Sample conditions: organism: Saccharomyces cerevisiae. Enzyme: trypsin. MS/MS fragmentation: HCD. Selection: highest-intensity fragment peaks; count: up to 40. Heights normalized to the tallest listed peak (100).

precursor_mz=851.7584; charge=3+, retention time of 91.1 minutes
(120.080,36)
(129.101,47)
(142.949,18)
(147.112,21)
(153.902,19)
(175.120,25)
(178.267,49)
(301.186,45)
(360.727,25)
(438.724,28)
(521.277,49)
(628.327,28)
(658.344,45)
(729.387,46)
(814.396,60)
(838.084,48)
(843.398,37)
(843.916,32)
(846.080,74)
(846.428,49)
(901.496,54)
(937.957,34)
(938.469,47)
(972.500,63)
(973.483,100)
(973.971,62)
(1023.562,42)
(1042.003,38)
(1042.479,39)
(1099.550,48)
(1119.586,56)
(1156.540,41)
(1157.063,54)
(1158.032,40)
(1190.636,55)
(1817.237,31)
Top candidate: LKDNHATYQLDLFSGVAHGFAAR and a sodium ion in place of a proton (+21.982 Da), position not fixed by the fragments - low
Neutral mass: 2552.253 Da
Explained peaks:
(120.080,36) immonium F
(129.101,47) ?
(142.949,18) ?
(147.112,21) ?
(153.902,19) ?
(175.120,25) y1
(178.267,49) ?
(301.186,45) ?
(360.727,25) ?
(438.724,28) ?
(521.277,49) y5
(628.327,28) ?
(658.344,45) y6
(729.387,46) y7
(814.396,60) ?
(838.084,48) ?
(843.398,37) ?
(843.916,32) ?
(846.080,74) p-NH3+++
(846.428,49) ?
(901.496,54) ?
(937.957,34) y17++
(938.469,47) ?
(972.500,63) y10
(973.483,100) y18++
(973.971,62) ?
(1023.562,42) ?
(1042.003,38) y19++
(1042.479,39) ?
(1099.550,48) ?
(1119.586,56) y11
(1156.540,41) y21++
(1157.063,54) ?
(1158.032,40) ?
(1190.636,55) ?
(1817.237,31) ?